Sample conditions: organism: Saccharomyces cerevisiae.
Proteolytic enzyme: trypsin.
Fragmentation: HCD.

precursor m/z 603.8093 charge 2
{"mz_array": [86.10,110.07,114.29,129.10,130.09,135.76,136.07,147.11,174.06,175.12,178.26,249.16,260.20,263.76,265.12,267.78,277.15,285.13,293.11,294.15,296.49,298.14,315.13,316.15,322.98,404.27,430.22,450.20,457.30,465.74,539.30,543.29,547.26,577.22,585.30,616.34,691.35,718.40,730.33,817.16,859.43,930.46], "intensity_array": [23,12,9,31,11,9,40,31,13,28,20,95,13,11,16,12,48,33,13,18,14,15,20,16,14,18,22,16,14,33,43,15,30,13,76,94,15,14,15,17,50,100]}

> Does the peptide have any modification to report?
Nope.

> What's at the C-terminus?
Arginine, i.e. R.

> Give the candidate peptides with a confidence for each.
1. LYAGADPDTKR | confident, 99%

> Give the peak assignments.
ion	m/z
imm(L/I)	86.10
imm(Y)	136.07
y1	175.12
a2	249.16
b2	277.15
int AGAD	315.13
y3	404.27
y8^2	430.22
y9^2	465.74
y10^2	547.26
y5	616.34
y8	859.43
y9	930.46

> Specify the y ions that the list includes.
y1, y3, y5, y8, y9 and y10.

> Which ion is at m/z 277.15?
m/z: 277.15 | Ion: b2 | Description: the first 2 residues (LY), charge 1+

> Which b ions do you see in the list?
b2.

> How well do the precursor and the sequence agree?
The computed m/z is 603.8093; the error is therefore 0.0 ppm.